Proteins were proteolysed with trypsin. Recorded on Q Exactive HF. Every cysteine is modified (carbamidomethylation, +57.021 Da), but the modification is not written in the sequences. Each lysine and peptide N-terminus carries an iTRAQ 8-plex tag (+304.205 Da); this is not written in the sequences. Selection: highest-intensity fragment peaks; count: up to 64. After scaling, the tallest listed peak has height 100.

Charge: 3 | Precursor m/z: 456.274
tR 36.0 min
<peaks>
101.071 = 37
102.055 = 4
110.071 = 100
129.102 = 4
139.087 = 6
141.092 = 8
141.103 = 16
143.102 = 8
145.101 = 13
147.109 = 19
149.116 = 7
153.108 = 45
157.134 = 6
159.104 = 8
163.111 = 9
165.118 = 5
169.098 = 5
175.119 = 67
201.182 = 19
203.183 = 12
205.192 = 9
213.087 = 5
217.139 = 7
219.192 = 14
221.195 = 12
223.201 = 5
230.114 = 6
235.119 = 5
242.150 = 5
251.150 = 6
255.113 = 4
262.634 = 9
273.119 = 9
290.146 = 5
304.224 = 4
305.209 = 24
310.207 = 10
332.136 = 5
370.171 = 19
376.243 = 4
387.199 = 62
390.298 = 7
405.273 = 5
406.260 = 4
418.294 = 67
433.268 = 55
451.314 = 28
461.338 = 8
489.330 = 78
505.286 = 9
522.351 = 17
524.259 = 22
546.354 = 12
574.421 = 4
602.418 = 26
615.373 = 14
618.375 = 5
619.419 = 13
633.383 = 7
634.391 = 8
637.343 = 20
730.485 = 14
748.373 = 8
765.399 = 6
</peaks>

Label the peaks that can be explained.
imm(Q) = 101.07 | imm(H) = 110.07 | y1 = 175.12 | int(PD) = 213.09 | int(HP) = 235.12 | int(LQ) = 242.15 | int(LH) = 251.15 | y4++ = 262.63 | y2-NH3 = 273.12 | y2 = 290.15 | y3-NH3 = 370.17 | y3 = 387.20 | a1 = 390.30 | b1 = 418.29 | a2 = 461.34 | b2 = 489.33 | y4 = 524.26 | a3 = 574.42 | b3 = 602.42 | y5 = 637.34 | b4 = 730.49 | y6-NH3 = 748.37 | y6 = 765.40

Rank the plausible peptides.
* LALQLHPDR (99%)

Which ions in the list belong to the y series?
y1, y2, y3, y4, y5 and y6.

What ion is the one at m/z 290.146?
What appears at m/z 290.146 is y2, namely the last 2 residues (DR), charge 1+.

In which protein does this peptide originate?
DnaJ homolog subfamily B member 11 (A0A8C2QXL9), residues 48 to 56 (not unique: other genes encoding it, 1).